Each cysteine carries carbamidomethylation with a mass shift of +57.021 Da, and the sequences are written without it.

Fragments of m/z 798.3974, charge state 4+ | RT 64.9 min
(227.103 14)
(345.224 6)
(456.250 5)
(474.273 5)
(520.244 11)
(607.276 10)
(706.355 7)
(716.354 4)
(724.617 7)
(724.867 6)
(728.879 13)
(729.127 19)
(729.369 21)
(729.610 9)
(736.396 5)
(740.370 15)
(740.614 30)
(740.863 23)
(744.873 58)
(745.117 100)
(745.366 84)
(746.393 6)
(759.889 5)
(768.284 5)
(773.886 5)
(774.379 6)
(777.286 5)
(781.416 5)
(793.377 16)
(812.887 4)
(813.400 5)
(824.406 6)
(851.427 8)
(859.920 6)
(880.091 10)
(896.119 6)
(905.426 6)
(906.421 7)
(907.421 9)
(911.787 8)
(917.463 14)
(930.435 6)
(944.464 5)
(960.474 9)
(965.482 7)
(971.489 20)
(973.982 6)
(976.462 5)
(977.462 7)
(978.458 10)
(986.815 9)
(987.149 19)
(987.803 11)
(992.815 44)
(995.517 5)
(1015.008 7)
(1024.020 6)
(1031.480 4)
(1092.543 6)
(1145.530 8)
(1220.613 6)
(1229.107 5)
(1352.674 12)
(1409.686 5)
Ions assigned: {"y4+": 520.244, "y5+": 607.276, "y6+": 706.355, "y7+": 793.377, "y15++": 812.887, "y25+++": 917.463, "y8+": 930.435, "y26+++": 960.474, "y27+++": 992.815, "b19-NH3++": 1015.008, "y9+": 1031.480, "y10+": 1145.530}
Suggested sequence: TIPELSVRPSELEDGHTALNTHSVSPM(+15.99)EK
Confidence: 0.90
Next best: none
Mass error: -0.2 ppm
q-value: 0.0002
Source protein: Protein RRP5 homolog (PDCD11, Q14690)
Protein positions: 1114-1142
Protein's organism: Homo sapiens
Measured neutral mass: 3189.560 Da

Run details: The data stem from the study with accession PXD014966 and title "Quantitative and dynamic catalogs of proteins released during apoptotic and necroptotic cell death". The specimen is from Homo sapiens. The sample: time: 7 h; method: label-free. The peptides come from proteins digested with trypsin. Fragment ions were generated by HCD.